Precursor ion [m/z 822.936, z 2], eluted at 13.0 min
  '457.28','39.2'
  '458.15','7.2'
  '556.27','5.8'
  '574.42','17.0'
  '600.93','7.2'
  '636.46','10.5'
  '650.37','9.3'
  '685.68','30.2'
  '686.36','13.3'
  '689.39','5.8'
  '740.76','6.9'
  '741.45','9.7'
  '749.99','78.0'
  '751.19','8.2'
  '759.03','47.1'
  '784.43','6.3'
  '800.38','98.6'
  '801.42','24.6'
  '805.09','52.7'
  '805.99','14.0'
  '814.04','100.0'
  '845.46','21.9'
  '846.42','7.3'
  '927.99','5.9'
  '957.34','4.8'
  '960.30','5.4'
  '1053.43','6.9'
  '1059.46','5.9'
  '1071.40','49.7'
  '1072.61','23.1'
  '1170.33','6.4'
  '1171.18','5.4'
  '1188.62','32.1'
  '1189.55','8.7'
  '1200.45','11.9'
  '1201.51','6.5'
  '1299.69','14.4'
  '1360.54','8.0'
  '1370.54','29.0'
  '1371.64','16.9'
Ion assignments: 574.42 y5; 689.39 y6; 845.46 y8; 960.30 y9; 1059.46 y10; 1188.62 y11; 1360.54 y13; 457.28 b4; 800.38 b7; 1071.40 b10; 1200.45 b11; 600.93 b11++; 1299.69 b12; 650.37 b12++; 1370.54 b13; 749.99 b14++; 556.27 y5-H2O; 1053.43 b10-H2O; 685.68 b13++ or b6; 814.04 precursor-H2O++; 458.15 b4 isotope; 801.42 b7 isotope; 846.42 y8 isotope; 1189.55 y11 isotope; 1201.51 b11 isotope; 1371.64 b13 isotope
Best hit: RKGDEVDGVDEVAKK
Reliability: very strong, 99%
Alternatives: none
Modifications: none
Matched intensity: 75%
Cleavages seen: 11 of 14
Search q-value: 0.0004
Source protein: Poly [ADP-ribose] polymerase 1 (PARP1, P09874)

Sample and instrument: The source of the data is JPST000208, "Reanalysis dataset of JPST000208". Sample from Homo sapiens. Experimental condition: material: cultured cells; health: colorectal cancer; mixed cell lines: SW480 (non-metastatic) and SW620 (metastatic). The digesting enzyme was trypsin. Instrument for these spectra: LTQ Orbitrap Velos. Fragments were measured at unit resolution, so match them within 0.5 m/z.